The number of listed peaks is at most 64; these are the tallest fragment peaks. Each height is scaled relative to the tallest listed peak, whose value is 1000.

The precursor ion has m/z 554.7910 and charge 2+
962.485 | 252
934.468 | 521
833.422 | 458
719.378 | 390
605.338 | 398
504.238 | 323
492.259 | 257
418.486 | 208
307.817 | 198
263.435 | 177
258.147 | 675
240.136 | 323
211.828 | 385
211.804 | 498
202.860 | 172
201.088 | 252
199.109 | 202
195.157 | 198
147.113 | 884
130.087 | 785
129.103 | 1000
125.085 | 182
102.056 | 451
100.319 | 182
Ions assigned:
- 102.06: Imm-E
- 129.10: y1-H2O
- 130.09: y1-NH3
- 147.11: y1
- 258.15: y2-H2O
- 492.26: b4
- 504.24: y5
- 605.34: b5
- 719.38: b7
- 833.42: b8
- 934.47: y9-H2O
- 962.49: b9
First choice: RTYAIGGNEK, probability 0.99
Theoretical neutral mass: 1107.5673 Da
Precursor error: +0.2 ppm
Stretches of unproven order: R1-A4

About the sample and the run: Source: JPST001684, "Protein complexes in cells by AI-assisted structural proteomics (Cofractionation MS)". Organism: Bacillus subtilis subsp. subtilis str. 168. Sample details: strain: 168. Enzyme used for proteolysis: trypsin. The instrument used was Q Exactive.